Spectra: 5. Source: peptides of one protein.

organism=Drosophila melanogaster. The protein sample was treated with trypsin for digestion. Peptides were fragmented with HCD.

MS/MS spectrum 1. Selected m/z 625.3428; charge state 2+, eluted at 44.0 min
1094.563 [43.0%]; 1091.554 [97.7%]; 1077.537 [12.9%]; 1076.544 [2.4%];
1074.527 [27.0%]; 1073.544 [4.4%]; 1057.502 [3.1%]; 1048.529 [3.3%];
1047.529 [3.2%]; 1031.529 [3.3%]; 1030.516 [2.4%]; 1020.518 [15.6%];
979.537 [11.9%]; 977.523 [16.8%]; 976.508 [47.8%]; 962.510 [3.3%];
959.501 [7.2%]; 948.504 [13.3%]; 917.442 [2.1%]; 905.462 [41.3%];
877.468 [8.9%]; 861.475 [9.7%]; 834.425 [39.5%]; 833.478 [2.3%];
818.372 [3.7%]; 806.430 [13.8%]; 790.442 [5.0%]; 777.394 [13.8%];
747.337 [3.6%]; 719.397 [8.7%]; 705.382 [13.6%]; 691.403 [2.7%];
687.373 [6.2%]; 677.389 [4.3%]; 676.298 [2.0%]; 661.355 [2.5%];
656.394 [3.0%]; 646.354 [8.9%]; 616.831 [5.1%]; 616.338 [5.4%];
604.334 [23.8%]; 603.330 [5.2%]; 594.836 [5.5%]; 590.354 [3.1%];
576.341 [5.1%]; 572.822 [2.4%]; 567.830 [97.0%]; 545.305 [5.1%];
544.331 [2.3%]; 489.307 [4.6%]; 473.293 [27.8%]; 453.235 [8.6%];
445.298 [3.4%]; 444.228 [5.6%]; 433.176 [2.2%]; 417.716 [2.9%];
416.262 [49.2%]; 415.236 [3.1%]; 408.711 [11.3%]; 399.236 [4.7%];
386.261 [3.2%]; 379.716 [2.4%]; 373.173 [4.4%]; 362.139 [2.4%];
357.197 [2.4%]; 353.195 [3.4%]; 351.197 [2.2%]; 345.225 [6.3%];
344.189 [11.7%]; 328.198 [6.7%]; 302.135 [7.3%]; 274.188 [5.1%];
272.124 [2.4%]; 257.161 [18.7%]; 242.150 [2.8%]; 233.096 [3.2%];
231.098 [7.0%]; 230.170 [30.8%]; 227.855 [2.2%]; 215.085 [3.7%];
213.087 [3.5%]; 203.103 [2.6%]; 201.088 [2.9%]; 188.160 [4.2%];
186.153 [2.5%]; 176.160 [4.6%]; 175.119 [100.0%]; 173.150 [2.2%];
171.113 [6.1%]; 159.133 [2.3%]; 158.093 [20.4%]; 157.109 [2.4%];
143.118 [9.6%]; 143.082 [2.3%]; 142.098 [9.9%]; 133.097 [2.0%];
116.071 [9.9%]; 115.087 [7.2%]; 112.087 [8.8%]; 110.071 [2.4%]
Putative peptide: DK[+229.1629]MTEAAVR
Probability correct: 99%
Fragment annotation: y(1) at 175.119 | y(2) at 274.188 | y(3) at 345.225 | y(4) at 416.262 | y(5) at 545.305 | y(6) at 646.354 | y(7) at 777.394 | y(8)++ at 567.830 | b(2) at 473.293 | b(3) at 604.334 | b(4) at 705.382 | b(4)++ at 353.195 | b(5) at 834.425 | b(5)++ at 417.716 | b(6) at 905.462 | b(6)++ at 453.235 | b(7) at 976.508 | y(1)-H2O at 157.109 | y(1)-NH3 at 158.093 | y(2)-NH3 at 257.161 | y(3)-NH3 at 328.198 | y(4)-NH3 at 399.236 | b(4)-H2O at 687.373 | b(4)-H2O++ at 344.189 | b(5)-H2O++ at 408.711 | b(6)-H2O++ at 444.228 | a(2) at 445.298 | a(3) at 576.341 | a(4) at 677.389 | a(5) at 806.430 | a(6) at 877.468 | a(7) at 948.504 | prec-H2O++ at 616.338 | prec-NH3++ at 616.831 | int(AA-CO) at 115.087 | int(AA) at 143.082 | int(AV-CO) at 143.118 | int(AV) at 171.113 | int(EA) at 201.088 | int(TE-CO) at 203.103 | int(TE-H2O) at 213.087 | int(MT-H2O) at 215.085 | int(TE) at 231.098 | int(MT) at 233.096 | int(AAV) at 242.150 | int(EAA) at 272.124 | int(TEA) at 302.135 | int(MTE) at 362.139 | int(TEAA) at 373.173 | int(MTEA) at 433.176 | int(K[+229.1629]M) at 489.307 | int(K[+229.1629]MT) at 590.354 | int(K[+229.1629]MTE) at 719.397 | imm(R-NH3) at 112.087 | intact tag at 230.170

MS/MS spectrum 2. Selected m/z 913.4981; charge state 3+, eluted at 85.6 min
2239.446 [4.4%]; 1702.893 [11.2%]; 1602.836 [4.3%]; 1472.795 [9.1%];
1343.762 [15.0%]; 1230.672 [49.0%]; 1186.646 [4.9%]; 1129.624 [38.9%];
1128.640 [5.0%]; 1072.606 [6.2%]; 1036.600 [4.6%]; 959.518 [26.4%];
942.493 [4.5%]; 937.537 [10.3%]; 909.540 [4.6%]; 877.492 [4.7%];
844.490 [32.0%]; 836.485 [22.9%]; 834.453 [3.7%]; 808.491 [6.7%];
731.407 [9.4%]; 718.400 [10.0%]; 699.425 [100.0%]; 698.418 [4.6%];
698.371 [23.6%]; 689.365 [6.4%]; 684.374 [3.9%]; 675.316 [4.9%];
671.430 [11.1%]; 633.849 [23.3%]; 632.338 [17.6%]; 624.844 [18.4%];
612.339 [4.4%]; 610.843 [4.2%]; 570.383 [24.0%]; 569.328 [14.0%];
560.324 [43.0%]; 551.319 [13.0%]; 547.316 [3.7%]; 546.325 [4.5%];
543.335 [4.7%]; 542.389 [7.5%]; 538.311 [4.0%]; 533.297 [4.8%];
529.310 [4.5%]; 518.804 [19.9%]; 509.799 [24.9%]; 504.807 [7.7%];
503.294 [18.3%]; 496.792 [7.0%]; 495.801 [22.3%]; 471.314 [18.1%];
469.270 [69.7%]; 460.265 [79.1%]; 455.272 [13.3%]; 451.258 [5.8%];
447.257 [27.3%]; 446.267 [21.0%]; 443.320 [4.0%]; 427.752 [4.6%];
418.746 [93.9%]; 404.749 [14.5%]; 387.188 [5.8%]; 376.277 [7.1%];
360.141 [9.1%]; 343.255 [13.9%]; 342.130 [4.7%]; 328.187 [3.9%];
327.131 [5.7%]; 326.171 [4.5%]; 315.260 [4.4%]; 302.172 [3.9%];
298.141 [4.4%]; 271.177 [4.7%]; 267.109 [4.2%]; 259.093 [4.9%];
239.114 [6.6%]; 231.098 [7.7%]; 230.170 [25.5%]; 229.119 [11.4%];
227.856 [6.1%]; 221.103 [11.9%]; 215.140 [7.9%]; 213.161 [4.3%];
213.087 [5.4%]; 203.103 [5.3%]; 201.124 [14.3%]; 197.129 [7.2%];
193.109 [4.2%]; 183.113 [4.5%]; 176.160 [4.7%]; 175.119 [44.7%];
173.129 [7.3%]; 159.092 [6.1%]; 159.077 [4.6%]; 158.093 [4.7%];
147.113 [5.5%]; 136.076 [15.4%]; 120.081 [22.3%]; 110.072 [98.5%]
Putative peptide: [+229.1629]-LQVEHTVTEEITGIDLVQ[+0.9840]SQIR
Probability correct: 98%
Fragment annotation: y(1) at 175.119 | y(4) at 503.294 | y(5) at 632.338 | y(6) at 731.407 | y(7) at 844.490 | y(8) at 959.518 | y(9) at 1072.606 | y(10) at 1129.624 | y(11) at 1230.672 | y(12) at 1343.762 | y(13) at 1472.795 | y(15) at 1702.893 | b(1) at 343.255 | b(2) at 471.314 | b(3) at 570.383 | b(4) at 699.425 | b(5) at 836.485 | b(5)++ at 418.746 | b(6) at 937.537 | b(6)++ at 469.270 | b(7) at 1036.600 | b(7)++ at 518.804 | b(8)++ at 569.328 | b(9)++ at 633.849 | b(10)++ at 698.371 | y(1)-NH3 at 158.093 | y(2)-NH3 at 271.177 | y(8)-NH3 at 942.493 | b(6)-H2O++ at 460.265 | b(7)-H2O++ at 509.799 | b(8)-H2O++ at 560.324 | b(9)-H2O++ at 624.844 | b(10)-H2O++ at 689.365 | a(1) at 315.260 | a(2) at 443.320 | a(3) at 542.389 | a(4) at 671.430 | a(5) at 808.491 | a(6) at 909.540 | int(TG) at 159.077 | int(TV-CO) at 173.129 | int(TV-H2O) at 183.113 | int(IT-H2O) at 197.129 | int(TV) at 201.124 | int(TE-CO) at 203.103 | int(TE-H2O) at 213.087 | int(LV) at 213.161 | int(IT) at 215.140 | int(HT-H2O) at 221.103 | int(VE) at 229.119 | int(TE) at 231.098 | int(HT) at 239.114 | int(EE) at 259.093 | int(EH) at 267.109 | int(TVT) at 302.172 | int(DLV) at 328.187 | int(TEE-H2O) at 342.130 | int(TEE) at 360.141 | int(TGID) at 387.188 | imm(H) at 110.072 | intact tag at 230.170

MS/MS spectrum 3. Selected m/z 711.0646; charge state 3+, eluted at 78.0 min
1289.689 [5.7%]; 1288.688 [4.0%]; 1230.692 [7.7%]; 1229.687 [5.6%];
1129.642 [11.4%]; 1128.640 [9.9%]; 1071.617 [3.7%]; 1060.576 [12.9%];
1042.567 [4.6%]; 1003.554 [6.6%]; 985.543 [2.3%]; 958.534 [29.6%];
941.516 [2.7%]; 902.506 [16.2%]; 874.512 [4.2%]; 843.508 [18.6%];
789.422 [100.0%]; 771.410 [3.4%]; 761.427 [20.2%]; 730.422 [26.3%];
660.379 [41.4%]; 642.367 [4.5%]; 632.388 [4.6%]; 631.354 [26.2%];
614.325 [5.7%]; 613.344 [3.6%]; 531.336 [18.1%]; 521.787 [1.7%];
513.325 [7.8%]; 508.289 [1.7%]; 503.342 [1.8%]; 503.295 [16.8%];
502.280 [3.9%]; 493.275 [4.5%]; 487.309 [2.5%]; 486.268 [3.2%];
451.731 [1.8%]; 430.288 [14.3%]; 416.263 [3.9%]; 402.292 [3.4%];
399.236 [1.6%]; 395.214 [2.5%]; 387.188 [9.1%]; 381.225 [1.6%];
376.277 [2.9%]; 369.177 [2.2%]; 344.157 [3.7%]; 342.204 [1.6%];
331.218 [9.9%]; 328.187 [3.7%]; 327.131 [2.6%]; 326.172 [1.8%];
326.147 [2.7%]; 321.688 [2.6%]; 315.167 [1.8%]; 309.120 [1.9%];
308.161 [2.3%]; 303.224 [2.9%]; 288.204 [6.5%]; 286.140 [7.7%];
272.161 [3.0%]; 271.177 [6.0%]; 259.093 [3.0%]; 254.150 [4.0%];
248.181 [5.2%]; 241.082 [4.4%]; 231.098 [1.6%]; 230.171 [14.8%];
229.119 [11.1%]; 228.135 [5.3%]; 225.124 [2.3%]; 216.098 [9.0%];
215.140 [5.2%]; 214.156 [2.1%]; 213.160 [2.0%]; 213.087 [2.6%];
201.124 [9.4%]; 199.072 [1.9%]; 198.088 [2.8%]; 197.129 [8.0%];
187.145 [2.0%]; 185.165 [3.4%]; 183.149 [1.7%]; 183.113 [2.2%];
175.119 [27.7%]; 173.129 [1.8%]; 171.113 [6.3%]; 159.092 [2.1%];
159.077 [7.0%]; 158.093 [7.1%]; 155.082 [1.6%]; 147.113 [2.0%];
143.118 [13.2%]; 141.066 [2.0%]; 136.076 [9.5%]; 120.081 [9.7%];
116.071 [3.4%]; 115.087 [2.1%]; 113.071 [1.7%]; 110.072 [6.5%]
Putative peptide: [+229.1629]-TVTEEITGIDLVQSQIR
Probability correct: 99%
Fragment annotation: y(1) at 175.119 | y(2) at 288.204 | y(3) at 416.263 | y(4) at 503.295 | y(5) at 631.354 | y(6) at 730.422 | y(7) at 843.508 | y(8) at 958.534 | y(9) at 1071.617 | y(10) at 1128.640 | y(11) at 1229.687 | b(1) at 331.218 | b(2) at 430.288 | b(3) at 531.336 | b(4) at 660.379 | b(5) at 789.422 | b(6) at 902.506 | b(7) at 1003.554 | b(8) at 1060.576 | b(10) at 1288.688 | y(1)-NH3 at 158.093 | y(2)-NH3 at 271.177 | y(3)-NH3 at 399.236 | y(4)-NH3 at 486.268 | y(5)-H2O at 613.344 | y(5)-NH3 at 614.325 | y(8)-NH3 at 941.516 | b(3)-H2O at 513.325 | b(4)-H2O at 642.367 | b(5)-H2O at 771.410 | b(7)-H2O at 985.543 | b(8)-H2O at 1042.567 | a(1) at 303.224 | a(2) at 402.292 | a(3) at 503.342 | a(4) at 632.388 | a(5) at 761.427 | a(6) at 874.512 | int(TG-H2O) at 141.066 | int(GI-CO) at 143.118 | int(TG) at 159.077 | int(GI) at 171.113 | int(VT-CO) at 173.129 | int(VT-H2O) at 183.113 | int(LV-CO) at 185.165 | int(IT-CO) at 187.145 | int(IT-H2O) at 197.129 | int(QS-H2O) at 198.088 | int(VT) at 201.124 | int(TE-H2O) at 213.087 | int(LV) at 213.160 | int(IT) at 215.140 | int(QS) at 216.098 | int(VQ) at 228.135 | int(ID) at 229.119 | int(TE) at 231.098 | int(EE-H2O) at 241.082 | int(ITG-H2O) at 254.150 | int(EE) at 259.093 | int(ITG) at 272.161 | int(GID) at 286.140 | int(VQS) at 315.167 | int(QSQ-H2O) at 326.147 | int(DLV) at 328.187 | int(IDL) at 342.204 | int(QSQ) at 344.157 | int(TGID) at 387.188 | intact tag at 230.171 | y(10) 13C at 1129.642 | y(11) 13C at 1230.692 | b(10) 13C at 1289.689

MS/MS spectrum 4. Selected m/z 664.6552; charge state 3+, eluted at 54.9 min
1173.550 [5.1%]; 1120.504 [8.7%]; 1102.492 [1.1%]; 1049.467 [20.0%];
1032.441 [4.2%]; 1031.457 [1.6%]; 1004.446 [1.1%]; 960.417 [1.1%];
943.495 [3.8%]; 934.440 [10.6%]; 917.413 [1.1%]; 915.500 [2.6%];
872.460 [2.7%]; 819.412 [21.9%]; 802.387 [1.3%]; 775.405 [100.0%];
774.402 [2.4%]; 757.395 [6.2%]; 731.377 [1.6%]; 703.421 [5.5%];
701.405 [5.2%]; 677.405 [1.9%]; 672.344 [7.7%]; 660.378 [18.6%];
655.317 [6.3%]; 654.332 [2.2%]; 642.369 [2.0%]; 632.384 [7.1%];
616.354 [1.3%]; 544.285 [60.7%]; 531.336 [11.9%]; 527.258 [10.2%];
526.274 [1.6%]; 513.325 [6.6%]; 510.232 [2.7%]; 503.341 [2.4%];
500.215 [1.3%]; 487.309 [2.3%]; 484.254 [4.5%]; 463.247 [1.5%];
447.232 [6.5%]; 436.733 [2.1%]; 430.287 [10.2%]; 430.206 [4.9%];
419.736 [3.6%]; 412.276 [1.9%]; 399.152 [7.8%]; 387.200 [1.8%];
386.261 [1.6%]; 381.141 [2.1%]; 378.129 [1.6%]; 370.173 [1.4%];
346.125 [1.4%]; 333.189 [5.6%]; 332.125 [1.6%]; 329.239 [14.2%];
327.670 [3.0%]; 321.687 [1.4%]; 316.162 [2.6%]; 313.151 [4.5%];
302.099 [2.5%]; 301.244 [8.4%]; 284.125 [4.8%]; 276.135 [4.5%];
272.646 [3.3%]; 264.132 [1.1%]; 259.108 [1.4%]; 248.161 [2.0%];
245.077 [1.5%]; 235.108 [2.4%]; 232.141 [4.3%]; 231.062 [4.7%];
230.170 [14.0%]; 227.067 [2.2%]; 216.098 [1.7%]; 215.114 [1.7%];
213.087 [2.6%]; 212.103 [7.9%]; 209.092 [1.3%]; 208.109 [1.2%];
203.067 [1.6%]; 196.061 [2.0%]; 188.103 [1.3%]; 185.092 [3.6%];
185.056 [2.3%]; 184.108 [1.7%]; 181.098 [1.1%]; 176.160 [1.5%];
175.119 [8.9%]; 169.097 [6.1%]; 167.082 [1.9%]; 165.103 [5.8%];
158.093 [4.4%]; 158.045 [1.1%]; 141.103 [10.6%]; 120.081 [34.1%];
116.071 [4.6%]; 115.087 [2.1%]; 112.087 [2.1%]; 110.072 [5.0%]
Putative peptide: [+229.1629]-VTTEDPAN[+0.9840]DFQPNTGR
Probability correct: 99%
Fragment annotation: y(1) at 175.119 | y(2) at 232.141 | y(3) at 333.189 | y(4) at 447.232 | y(5) at 544.285 | y(5)++ at 272.646 | y(6) at 672.344 | y(7) at 819.412 | y(8) at 934.440 | y(9) at 1049.467 | y(10) at 1120.504 | b(1) at 329.239 | b(2) at 430.287 | b(3) at 531.336 | b(4) at 660.378 | b(5) at 775.405 | b(6) at 872.460 | b(7) at 943.495 | b(9) at 1173.550 | y(1)-NH3 at 158.093 | y(2)-NH3 at 215.114 | y(3)-NH3 at 316.162 | y(4)-NH3 at 430.206 | y(5)-H2O at 526.274 | y(5)-NH3 at 527.258 | y(5)-NH3++ at 264.132 | y(6)-H2O at 654.332 | y(6)-NH3 at 655.317 | y(6)-H2O++ at 327.670 | y(7)-NH3 at 802.387 | y(8)-NH3 at 917.413 | y(9)-H2O at 1031.457 | y(9)-NH3 at 1032.441 | y(10)-H2O at 1102.492 | b(2)-H2O at 412.276 | b(3)-H2O at 513.325 | b(4)-H2O at 642.369 | b(5)-H2O at 757.395 | a(1) at 301.244 | a(3) at 503.341 | a(4) at 632.384 | a(7) at 915.500 | int(PA-CO) at 141.103 | int(PA) at 169.097 | int(PN-CO) at 184.108 | int(DP-CO) at 185.092 | int(NT-CO) at 188.103 | int(N[+0.9840]D-CO) at 203.067 | int(PN) at 212.103 | int(DP) at 213.087 | int(NT) at 216.098 | int(ED-H2O) at 227.067 | int(N[+0.9840]D) at 231.062 | int(ED) at 245.077 | int(FQ) at 276.135 | int(DPA) at 284.125 | int(AN[+0.9840]D) at 302.099 | int(PNT) at 313.151 | int(TED) at 346.125 | int(PNTG) at 370.173 | int(N[+0.9840]DF) at 378.129 | int(DPAN[+0.9840]) at 399.152 | imm(R-NH3) at 112.087 | imm(F) at 120.081 | intact tag at 230.170

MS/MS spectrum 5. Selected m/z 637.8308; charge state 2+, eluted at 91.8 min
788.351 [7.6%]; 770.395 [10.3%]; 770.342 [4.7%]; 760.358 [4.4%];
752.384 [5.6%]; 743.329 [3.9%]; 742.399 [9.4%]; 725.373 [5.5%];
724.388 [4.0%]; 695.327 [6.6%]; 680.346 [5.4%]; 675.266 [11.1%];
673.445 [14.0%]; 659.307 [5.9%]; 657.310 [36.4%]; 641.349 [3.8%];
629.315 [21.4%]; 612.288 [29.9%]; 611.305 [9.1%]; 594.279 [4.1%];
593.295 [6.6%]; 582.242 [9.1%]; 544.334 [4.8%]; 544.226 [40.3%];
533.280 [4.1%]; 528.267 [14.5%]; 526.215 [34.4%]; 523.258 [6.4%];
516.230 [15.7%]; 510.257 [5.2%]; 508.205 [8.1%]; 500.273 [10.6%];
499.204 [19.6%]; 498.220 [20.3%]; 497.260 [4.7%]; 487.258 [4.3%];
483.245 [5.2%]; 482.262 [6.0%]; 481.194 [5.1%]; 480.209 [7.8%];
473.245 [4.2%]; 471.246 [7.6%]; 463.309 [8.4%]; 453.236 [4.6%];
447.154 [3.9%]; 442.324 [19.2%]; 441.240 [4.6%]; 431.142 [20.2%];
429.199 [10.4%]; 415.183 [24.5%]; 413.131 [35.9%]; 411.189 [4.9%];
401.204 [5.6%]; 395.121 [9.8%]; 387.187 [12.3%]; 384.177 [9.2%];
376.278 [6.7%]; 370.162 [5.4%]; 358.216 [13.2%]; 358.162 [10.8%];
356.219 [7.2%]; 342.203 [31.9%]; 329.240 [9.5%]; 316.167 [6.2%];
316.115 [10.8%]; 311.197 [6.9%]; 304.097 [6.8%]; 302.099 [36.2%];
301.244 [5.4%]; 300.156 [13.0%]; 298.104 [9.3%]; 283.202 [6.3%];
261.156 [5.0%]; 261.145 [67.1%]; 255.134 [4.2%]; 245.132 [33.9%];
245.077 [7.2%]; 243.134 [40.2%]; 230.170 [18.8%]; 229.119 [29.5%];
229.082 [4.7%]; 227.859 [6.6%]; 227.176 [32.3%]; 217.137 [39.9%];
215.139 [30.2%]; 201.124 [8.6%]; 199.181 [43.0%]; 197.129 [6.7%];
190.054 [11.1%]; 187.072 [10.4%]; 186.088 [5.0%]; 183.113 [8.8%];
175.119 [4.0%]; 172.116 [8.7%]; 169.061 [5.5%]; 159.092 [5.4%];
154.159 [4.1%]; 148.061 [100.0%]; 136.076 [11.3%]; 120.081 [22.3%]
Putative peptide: LEGEDLIMIIE
Probability correct: 99%
Fragment annotation: y(1) at 148.061 | y(2) at 261.145 | b(2) at 243.134 | b(3) at 300.156 | b(4) at 429.199 | b(5) at 544.226 | b(6) at 657.310 | b(7) at 770.395 | y(3)-H2O at 356.219 | y(4)-H2O at 487.258 | b(4)-H2O at 411.189 | b(5)-H2O at 526.215 | b(7)-H2O at 752.384 | a(2) at 215.139 | a(4) at 401.204 | a(5) at 516.230 | a(7) at 742.399 | prec-NH3++ at 629.315 | int(EGE-H2O) at 298.104 | int(GED) at 302.099 | int(EGE) at 316.115 | int(DLI) at 342.203 | int(EDL) at 358.162 | int(LIM) at 358.216 | int(GEDL) at 415.183 | int(EGED) at 431.142 | int(EDLI) at 471.246 | int(DLIM) at 473.245

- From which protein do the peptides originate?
  Pyruvate carboxylase (Pcb, Q0E9E2).

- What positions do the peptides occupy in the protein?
  DKMTEAAVR (291-299), LQVEHTVTEEITGIDLVQSQIR (331-352), TVTEEITGIDLVQSQIR (336-352), VTTEDPANDFQPNTGR (380-395), LEGEDLIMIIE (1187-1197).

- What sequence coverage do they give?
  Sequence coverage is 5% (58 of 1197 residues).